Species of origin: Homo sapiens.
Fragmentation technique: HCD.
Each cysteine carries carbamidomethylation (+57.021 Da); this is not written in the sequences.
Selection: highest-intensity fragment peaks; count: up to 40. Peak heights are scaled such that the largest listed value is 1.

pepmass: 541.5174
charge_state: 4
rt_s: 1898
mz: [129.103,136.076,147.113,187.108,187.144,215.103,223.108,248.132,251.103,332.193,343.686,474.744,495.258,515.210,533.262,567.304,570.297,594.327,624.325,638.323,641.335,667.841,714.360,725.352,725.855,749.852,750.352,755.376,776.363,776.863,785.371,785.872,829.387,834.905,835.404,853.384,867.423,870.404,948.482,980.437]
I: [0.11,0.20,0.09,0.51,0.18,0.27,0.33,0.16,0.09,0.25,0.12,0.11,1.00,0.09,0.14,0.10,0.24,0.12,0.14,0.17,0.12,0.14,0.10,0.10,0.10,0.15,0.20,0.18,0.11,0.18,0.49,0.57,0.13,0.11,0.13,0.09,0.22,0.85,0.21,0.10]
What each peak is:
147.113 y1 +K
332.193 y3 +GQ
495.258 y4 +Y
248.132 y4^2
594.327 y5 +V
948.482 y9
474.744 y9^2
567.304 y11^2 +GK
624.325 y12^2 +N
667.841 y13^2 +S
725.352 y14^2 +D
638.323 y19^3
251.103 b2 +SY
714.360 b7
829.387 b8 +D
749.852 b15^2
785.371 b16^2 +A
834.905 b17^2 +V
129.103 y1-H2O
776.363 b16-H2O^2
776.863 b16-NH3^2
223.108 a2
136.076 imm. Y
725.855 y14^2+i
750.352 b15^2+i
785.872 b16^2+i
835.404 b17^2+i
Best candidate: SYVHGGLDSNGKPADAVYGQK
Probability correct: 99%
Modified residues: none; Formula: C94H143N27O32; Precursor mass error: +0.6 ppm; Intensity explained: 64%; Cleavages seen: 11 of 20; Precursor neutral mass: 2162.040 Da; Residues whose order the peaks leave open: S1-Y2, V3-L7, G11-K12, P13-D15, G19-Q20